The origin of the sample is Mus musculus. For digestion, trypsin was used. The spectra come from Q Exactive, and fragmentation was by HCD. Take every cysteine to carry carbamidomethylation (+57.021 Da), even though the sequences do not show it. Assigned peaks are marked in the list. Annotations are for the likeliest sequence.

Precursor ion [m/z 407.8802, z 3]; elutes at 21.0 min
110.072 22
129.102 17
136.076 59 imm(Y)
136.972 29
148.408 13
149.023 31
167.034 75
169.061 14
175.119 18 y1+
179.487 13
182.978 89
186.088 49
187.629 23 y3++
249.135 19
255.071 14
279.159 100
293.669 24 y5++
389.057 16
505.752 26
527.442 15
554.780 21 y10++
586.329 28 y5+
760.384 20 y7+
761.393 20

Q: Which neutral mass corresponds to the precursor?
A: It is 1220.619 Da, since (m/z − 1.00728) × 3 gives that value.

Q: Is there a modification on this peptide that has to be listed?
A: Negative.

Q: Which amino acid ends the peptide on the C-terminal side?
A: That is arginine (R).

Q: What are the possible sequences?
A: LGQYSSPDAKR, 98%

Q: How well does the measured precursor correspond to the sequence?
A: The deviation from the calculated m/z of 407.8789 is +3.1 ppm.

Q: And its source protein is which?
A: Complement C4-A (C4a, A0AAQ4VMX2), residues 689 to 699 (shared; other genes: 4).